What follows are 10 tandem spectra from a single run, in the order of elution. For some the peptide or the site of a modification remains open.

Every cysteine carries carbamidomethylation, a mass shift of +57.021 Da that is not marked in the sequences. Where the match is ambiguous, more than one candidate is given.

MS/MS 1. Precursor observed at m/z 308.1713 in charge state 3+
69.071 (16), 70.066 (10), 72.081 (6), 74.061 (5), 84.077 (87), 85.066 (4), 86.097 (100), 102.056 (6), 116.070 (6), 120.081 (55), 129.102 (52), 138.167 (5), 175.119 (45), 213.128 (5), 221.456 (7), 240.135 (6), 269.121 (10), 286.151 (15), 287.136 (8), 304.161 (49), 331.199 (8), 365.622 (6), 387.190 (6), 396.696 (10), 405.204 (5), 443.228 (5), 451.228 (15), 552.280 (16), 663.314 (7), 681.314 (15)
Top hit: IKETFER (confident)
Error: +0.1 ppm; Residues the ladder does not order: none
Marked peaks: {"y1": 175.119, "y2": 304.161, "y3": 451.228, "y4": 552.280, "y5": 681.314, "y6(2+)": 405.204, "y2-H2O": 286.151, "y2-NH3": 287.136, "y5-H2O": 663.314, "y6-NH3(2+)": 396.696, "Imm-T": 74.061, "Imm-L/I": 86.097, "Imm-E": 102.056, "Imm-F": 120.081}

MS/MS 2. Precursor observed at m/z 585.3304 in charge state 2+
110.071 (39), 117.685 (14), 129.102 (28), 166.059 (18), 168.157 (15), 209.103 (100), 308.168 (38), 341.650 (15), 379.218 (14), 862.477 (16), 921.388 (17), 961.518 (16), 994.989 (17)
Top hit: AHVHIQHLSK (tentative)
Marked peaks: {"y7": 862.477, "b2": 209.103, "b3": 308.168, "y1-H2O": 129.102, "Imm-H": 110.071}

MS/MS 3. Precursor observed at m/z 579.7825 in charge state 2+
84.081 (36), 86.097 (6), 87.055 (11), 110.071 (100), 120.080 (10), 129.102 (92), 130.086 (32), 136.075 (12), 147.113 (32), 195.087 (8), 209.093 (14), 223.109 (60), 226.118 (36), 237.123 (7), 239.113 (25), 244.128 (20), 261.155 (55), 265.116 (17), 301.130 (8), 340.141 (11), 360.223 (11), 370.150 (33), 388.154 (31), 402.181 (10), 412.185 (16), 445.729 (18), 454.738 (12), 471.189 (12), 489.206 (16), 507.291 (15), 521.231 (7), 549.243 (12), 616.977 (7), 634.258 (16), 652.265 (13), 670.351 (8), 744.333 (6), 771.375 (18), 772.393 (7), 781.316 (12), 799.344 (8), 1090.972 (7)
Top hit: SYHTYFVNK (confident)
Error: -0.1 ppm; Residues the ladder does not order: S1-Y2
Marked peaks: {"y1": 147.113, "y2": 261.155, "y3": 360.223, "y4": 507.291, "y5": 670.351, "y7(2+)": 454.738, "b3": 388.154, "b4": 489.206, "b5": 652.265, "b6": 799.344, "y1-H2O": 129.102, "y1-NH3": 130.086, "y2-NH3": 244.128, "y7-H2O(2+)": 445.729, "b3-H2O": 370.150, "b5-H2O": 634.258, "b6-H2O": 781.316, "a2": 223.109, "int. TY-CO": 237.123, "int. HT": 239.113, "int. TY": 265.116, "int. YH": 301.130, "int. TYF": 412.185, "int. HTYF": 549.243, "Imm-K-NH3": 84.081, "Imm-N": 87.055, "Imm-H": 110.071, "Imm-F": 120.080, "Imm-Y": 136.075}

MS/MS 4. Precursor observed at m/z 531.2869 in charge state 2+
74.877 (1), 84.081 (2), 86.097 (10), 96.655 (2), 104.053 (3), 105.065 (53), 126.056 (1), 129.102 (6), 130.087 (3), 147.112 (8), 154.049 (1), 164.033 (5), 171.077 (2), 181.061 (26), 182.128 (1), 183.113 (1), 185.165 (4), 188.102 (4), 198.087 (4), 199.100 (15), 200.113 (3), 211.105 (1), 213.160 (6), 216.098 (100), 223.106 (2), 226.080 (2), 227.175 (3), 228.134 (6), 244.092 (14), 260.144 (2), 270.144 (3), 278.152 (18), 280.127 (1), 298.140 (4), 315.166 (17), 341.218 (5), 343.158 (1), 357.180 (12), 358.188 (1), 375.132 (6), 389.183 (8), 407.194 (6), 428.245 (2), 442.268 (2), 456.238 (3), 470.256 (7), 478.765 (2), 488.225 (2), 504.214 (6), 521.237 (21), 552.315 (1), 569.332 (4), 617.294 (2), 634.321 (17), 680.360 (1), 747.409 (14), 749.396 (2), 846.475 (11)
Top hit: SQVLINEMK (confident)
Error: +0.5 ppm; Residues the ladder does not order: S1-Q2
Marked peaks: {"y1": 147.112, "y2": 278.152, "y3": 407.194, "y4": 521.237, "y5": 634.321, "y6": 747.409, "y7": 846.475, "b2": 216.098, "b3": 315.166, "b4": 428.245, "y1-H2O": 129.102, "y1-NH3": 130.087, "y2-H2O": 260.144, "y3-H2O": 389.183, "y4-NH3": 504.214, "y5-NH3": 617.294, "y8-H2O(2+)": 478.765, "b2-H2O": 198.087, "b3-NH3": 298.140, "a2": 188.102, "int. VL-CO": 185.165, "int. VL": 213.160, "int. NE-H2O": 226.080, "int. LI": 227.175, "int. QV": 228.134, "int. NE": 244.092, "int. QVL": 341.218, "int. NEM": 375.132, "Imm-K-NH3": 84.081, "Imm-L/I": 86.097, "Imm-M": 104.053}

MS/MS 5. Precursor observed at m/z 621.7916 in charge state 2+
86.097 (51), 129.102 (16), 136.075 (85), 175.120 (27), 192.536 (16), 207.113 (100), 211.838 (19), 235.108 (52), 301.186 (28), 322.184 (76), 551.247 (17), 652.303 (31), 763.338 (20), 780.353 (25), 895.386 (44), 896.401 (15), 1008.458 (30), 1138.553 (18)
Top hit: AYLDQTNDFR (confident)
Error: +0.8 ppm; Residues the ladder does not order: A1-Y2, N7-D8
Marked peaks: {"y1": 175.120, "y2": 322.184, "y4": 551.247, "y5": 652.303, "y6": 780.353, "y7": 895.386, "y8": 1008.458, "b2": 235.108, "y6-NH3": 763.338, "a2": 207.113, "Imm-L/I": 86.097, "Imm-Y": 136.075}

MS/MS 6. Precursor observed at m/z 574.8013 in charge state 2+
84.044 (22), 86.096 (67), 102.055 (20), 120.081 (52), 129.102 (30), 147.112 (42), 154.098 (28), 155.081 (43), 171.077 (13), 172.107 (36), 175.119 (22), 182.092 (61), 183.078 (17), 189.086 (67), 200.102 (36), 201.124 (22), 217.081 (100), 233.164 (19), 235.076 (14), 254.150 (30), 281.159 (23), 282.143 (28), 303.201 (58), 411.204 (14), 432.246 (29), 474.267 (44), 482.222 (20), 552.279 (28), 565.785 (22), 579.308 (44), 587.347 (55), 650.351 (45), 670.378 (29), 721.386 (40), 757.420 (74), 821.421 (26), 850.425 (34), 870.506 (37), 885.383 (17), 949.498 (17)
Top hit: QAVEAAFEGVK (confident)
Error: +0.6 ppm; Residues the ladder does not order: Q1-A2, G9-V10
Marked peaks: {"y1": 147.112, "y3": 303.201, "y4": 432.246, "y5": 579.308, "y6": 650.351, "y7": 721.386, "y8": 850.425, "y9": 949.498, "b2": 200.102, "y1-H2O": 129.102, "b2-H2O": 182.092, "b2-NH3": 183.078, "b3-H2O": 281.159, "b3-NH3": 282.143, "b5-NH3": 482.222, "b6-H2O": 552.279, "a2": 172.107, "precursor-H2O(2+)": 565.785, "Imm-E-H2O": 84.044, "Imm-E": 102.055, "Imm-F": 120.081}

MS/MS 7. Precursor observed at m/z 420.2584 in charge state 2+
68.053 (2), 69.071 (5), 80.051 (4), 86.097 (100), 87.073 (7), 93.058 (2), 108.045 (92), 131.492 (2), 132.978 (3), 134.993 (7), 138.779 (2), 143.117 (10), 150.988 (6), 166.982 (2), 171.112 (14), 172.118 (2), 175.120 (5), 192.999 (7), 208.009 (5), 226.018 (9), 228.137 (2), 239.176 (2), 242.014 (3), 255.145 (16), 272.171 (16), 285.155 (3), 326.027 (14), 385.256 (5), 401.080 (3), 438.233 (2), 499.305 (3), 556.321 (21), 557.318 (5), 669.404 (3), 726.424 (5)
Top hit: IGLGNIPR (confident)
Error: -0.3 ppm; Residues the ladder does not order: none
Marked peaks: {"y1": 175.120, "y2": 272.171, "y3": 385.256, "y4": 499.305, "y5": 556.321, "y6": 669.404, "y7": 726.424, "b2": 171.112, "y2-NH3": 255.145, "b5-NH3": 438.233, "a2": 143.117, "int. LGN": 285.155, "Imm-L/I": 86.097, "b2+i": 172.118}

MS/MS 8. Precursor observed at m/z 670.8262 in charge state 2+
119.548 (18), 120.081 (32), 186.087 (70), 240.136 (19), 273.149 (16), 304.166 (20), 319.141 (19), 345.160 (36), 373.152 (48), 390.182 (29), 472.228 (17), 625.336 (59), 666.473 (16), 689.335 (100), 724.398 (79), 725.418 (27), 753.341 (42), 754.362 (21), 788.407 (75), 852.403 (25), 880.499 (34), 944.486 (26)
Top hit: ANFGVVGM(+15.99)AVM(+15.99)GR (fairly confident)
Error: +0.1 ppm; Residues the ladder does not order: A1-N2, F3-G4, G7-R13
Marked peaks: {"y7": 753.341, "y8": 852.403, "b2": 186.087, "b4": 390.182, "y8-CH4SO": 788.407, "b4-NH3": 373.152, "b5-NH3": 472.228, "int. FGV": 304.166, "int. NFG": 319.141, "Imm-F": 120.081}

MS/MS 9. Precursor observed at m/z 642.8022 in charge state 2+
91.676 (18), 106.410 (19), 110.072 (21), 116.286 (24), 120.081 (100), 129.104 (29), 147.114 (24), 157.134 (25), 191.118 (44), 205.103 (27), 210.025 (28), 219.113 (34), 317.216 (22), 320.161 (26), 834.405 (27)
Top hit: FATMCEEVGIK (confident)
Error: +0.7 ppm; Residues the ladder does not order: F1-A2, C5-V8, G9-I10
Marked peaks: {"y1": 147.114, "y3": 317.216, "y7": 834.405, "b2": 219.113, "b3": 320.161, "y1-H2O": 129.104, "a2": 191.118, "Imm-F": 120.081}

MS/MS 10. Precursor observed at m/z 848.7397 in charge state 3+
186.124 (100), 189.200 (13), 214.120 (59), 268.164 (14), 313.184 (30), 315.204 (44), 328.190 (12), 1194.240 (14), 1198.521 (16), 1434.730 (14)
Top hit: NVVEWGIANPHEAVM(+15.99)M(+15.99)ASFNPAK (tentative)
Marked peaks: {"y3": 315.204, "b2": 214.120, "b3": 313.184, "a2": 186.124, "int. VVE": 328.190}

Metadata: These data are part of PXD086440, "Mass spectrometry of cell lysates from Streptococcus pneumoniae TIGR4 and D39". Organisms in this study: Streptococcus pneumoniae TIGR4 and Streptococcus pneumoniae D39. Cell lysates of Streptococcus pneumoniae strains TIGR4, a TIGR4 prp deletion mutant and D39 were fractionated by size-exclusion chromatography to identify an unknown protease. Protein bands from SDS-PAGE of the collected fractions were excised and identified by LC-MS/MS. Protease: trypsin. Instrument: Q Exactive HF.